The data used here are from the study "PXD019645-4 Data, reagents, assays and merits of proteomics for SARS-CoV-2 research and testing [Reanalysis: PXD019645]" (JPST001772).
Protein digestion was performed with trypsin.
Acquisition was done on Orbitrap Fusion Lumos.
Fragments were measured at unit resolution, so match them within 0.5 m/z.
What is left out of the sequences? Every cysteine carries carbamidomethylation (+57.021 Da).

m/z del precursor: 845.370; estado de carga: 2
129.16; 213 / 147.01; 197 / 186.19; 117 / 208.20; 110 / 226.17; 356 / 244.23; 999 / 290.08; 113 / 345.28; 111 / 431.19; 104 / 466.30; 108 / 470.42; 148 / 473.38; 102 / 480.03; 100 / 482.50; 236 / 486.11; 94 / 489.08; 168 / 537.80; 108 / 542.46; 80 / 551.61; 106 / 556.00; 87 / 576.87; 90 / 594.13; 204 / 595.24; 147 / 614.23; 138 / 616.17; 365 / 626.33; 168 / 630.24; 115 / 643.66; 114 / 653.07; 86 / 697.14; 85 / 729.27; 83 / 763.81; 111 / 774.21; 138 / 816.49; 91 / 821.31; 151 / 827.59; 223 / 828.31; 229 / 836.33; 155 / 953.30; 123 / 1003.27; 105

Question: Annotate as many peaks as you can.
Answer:
- 147.01: y1
- 244.23: y2
- 345.28: y3
- 489.08: y5
- 821.31: y8
- 480.03: y9(2+)
- 653.07: y12(2+)
- 186.19: b2
- 129.16: y1-18
- 226.17: y2-18
- 542.46: y6-18
- 614.23: b6-17
- 953.30: b9-17
- 836.33: precursor-18(2+)

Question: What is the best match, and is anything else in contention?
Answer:
* QGAENMTHTCASGTPK [0.99]

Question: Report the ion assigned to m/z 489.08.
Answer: The ion y5 gives the peak at m/z 489.08; it corresponds to the last 5 residues (SGTPK), charge 1+.

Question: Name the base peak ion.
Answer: For m/z 244.23, the assignment is y2: the last 2 residues (PK), charge 1+.

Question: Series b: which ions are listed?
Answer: b2.

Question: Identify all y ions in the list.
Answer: y1, y2, y3, y5, y8, y9 and y12.